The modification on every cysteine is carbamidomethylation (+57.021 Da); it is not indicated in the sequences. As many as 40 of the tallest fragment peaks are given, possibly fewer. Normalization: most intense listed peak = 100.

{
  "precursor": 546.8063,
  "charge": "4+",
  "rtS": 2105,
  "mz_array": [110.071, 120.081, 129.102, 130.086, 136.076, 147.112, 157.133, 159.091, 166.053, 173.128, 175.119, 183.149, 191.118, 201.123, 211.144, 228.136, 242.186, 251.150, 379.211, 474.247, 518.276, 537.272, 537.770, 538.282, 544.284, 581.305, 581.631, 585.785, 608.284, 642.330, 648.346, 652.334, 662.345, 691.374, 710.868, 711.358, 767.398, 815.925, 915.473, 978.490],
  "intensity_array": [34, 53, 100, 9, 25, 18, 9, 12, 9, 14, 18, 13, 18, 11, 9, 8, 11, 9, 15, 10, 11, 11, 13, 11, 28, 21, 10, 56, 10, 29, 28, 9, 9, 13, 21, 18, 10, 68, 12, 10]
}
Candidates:
* LKIAQPLHLPPRPDNDGFR [near certain, 99%]
Chemical formula: C99H158N30O26
Calculated monoisotopic mass: 2183.1964 Da
Share of listed intensity explained: 50%
Cleavages seen: 9 of 18
Precursor neutral mass: 2183.196 Da
Peaks accounted for: 110.071 imm. H, 120.081 imm. F, 175.119 y1, 183.149 internal PL-CO, 211.144 internal PL, 242.186 b2, 251.150 internal LH, 379.211 y3, 544.284 y14 3+, 585.785 y10 2+, 608.284 y5, 642.330 y11 2+, 648.346 y17 3+, 767.398 y13 2+, 815.925 y14 2+, 915.473 y16 2+

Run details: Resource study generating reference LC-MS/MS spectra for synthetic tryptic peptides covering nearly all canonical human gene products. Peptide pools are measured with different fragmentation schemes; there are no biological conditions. Sample details: run type: standard. Fragmentation = HCD. The peptides are synthetic standards.